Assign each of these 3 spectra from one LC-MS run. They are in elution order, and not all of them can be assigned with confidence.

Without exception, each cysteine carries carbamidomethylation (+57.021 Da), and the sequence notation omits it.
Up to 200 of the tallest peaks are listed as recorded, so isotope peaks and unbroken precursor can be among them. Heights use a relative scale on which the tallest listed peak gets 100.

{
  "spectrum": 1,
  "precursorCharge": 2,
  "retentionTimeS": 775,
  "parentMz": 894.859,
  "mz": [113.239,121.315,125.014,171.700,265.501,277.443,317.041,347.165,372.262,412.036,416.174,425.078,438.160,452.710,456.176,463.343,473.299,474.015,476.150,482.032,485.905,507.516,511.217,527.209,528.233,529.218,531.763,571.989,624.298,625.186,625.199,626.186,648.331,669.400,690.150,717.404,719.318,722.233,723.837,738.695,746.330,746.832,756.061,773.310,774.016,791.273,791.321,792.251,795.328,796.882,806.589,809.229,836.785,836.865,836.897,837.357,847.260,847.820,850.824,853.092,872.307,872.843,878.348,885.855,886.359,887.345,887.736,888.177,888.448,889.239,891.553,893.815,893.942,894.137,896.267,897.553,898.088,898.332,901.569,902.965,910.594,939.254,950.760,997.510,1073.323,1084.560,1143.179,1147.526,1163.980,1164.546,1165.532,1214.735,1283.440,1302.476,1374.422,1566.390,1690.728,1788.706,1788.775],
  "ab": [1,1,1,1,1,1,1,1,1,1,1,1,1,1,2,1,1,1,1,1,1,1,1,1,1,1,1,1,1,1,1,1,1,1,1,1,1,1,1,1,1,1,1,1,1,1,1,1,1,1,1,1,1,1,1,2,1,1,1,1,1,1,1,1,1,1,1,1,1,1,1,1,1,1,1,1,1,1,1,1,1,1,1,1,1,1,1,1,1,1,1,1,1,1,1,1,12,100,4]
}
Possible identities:
1) AEDGAT[Phospho]PSPSNET[Phospho]PKK [0.15]
2) AEDGAT[Phospho]PS[Phospho]PSNETPKK [0.15]
3) AEDGATPS[Phospho]PSNET[Phospho]PKK [0.10]
4) AEDGAT[Phospho]PSPS[Phospho]NETPKK [0.05]
5) anything else [0.55]
What each peak is (best match): 372.26 y3, 1164.55 y10, 625.19 b6, 722.23 b7, 624.30 y11-H3PO4^2+, 850.82 y15-NH3^2+, 527.21 b6-H3PO4, 791.27 b8-H2O, 885.86 precursor-H2O^2+, 1788.71 precursor, 886.36 precursor-H2O^2+ 13C

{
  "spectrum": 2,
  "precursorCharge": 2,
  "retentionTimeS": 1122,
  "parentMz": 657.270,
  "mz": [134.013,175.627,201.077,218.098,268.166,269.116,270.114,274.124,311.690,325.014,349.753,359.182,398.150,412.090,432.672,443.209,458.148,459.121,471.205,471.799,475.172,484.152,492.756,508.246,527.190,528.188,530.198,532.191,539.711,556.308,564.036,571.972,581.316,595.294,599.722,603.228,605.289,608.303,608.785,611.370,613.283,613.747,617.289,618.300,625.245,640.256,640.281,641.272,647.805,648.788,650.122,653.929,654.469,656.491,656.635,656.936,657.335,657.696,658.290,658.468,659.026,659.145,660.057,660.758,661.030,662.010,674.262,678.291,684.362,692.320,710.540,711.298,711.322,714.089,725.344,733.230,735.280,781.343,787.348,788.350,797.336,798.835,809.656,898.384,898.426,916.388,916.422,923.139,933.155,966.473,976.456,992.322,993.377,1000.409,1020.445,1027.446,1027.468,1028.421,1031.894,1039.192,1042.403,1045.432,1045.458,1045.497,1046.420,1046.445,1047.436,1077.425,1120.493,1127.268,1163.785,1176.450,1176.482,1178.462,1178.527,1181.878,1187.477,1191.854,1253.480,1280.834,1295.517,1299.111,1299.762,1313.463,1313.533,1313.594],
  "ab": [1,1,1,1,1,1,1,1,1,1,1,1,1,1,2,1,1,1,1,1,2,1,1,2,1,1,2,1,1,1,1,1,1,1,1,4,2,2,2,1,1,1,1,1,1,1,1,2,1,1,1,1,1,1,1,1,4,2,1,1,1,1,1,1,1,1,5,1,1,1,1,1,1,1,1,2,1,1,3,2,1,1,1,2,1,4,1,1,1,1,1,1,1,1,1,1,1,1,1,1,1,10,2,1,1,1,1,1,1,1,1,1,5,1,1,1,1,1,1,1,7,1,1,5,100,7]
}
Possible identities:
1) HMEELAQGY[Phospho]R [0.99]
What each peak is: 475.17 y3, 603.23 y4, 674.26 y5, 787.35 y6, 916.39 y7, 1045.43 y8, 1176.48 y9, 398.15 b3, 527.19 b4, 640.28 b5, 711.32 b6, 458.15 y3-NH3, 898.38 y7-H2O, 1028.42 y8-NH3, 1313.53 precursor, 788.35 y6 13C

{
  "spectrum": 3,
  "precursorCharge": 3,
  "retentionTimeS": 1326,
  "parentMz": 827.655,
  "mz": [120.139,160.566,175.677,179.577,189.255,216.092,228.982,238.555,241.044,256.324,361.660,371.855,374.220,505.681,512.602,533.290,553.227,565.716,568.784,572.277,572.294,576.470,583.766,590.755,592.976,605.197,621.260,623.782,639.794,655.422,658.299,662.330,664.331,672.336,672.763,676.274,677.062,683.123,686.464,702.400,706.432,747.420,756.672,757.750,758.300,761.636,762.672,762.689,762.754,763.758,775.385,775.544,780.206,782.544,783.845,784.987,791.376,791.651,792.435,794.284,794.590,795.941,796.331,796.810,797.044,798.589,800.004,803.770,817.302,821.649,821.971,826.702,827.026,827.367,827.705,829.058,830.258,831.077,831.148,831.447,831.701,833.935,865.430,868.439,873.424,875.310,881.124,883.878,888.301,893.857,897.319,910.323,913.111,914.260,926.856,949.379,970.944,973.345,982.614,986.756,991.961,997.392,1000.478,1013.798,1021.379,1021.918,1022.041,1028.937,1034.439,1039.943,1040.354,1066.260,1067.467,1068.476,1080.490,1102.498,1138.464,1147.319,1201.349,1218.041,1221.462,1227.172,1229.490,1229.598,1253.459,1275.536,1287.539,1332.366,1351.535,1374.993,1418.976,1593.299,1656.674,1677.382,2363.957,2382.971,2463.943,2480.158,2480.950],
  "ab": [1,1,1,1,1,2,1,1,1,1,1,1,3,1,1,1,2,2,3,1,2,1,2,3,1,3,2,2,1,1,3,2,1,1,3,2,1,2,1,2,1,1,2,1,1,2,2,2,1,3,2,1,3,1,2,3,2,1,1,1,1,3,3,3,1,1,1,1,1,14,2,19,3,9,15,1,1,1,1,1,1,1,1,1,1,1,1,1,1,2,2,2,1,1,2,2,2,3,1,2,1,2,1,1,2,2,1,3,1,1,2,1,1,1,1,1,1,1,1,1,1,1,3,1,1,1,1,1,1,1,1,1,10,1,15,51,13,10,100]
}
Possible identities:
1) ES[Phospho]EDKPEIEDVGS[Phospho]DEEEEKK [0.90]
What each peak is: 533.29 y4, 662.33 y5, 791.38 y6, 565.72 y9^2+, 1229.49 y10, 672.76 y11^2+, 1351.54 b11, 676.27 b11^2+, 910.32 b15^2+, 623.78 y11-H3PO4^2+, 796.81 b14-H3PO4^2+, 821.65 precursor-H2O^3+, 821.97 precursor-NH3^3+, 2480.95 precursor

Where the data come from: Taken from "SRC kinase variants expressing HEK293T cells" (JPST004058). Species sampled: Homo sapiens. Sample details: strain: HEK293T; material: cell lysate; extract: TiO2 phosphopeptide enrichment. Proteolysis was carried out with trypsin.